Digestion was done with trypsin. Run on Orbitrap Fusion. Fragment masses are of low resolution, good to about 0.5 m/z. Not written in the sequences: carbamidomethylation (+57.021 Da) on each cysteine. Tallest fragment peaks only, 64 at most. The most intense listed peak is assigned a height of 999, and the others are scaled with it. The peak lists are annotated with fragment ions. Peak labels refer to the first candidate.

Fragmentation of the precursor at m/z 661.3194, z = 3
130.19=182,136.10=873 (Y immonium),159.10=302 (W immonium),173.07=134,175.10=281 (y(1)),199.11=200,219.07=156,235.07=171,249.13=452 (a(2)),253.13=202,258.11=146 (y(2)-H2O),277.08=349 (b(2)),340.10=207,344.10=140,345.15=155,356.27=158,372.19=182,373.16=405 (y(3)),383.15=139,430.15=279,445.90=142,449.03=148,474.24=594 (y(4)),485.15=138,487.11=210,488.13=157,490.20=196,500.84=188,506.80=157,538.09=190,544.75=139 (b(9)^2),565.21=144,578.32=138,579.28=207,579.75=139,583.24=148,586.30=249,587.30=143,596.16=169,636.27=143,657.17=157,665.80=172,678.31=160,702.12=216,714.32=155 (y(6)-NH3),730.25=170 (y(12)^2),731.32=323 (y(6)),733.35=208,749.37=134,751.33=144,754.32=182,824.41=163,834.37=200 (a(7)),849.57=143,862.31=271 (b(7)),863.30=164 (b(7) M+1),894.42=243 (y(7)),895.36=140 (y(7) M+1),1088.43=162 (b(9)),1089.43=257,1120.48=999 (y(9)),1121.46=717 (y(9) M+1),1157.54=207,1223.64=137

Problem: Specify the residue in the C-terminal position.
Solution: Arginine, written R.

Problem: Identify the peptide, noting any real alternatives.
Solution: LYVFSHDPEYAWTPTR
ID confidence: almost certain, 99%

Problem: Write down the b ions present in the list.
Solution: b2, b7 and b9.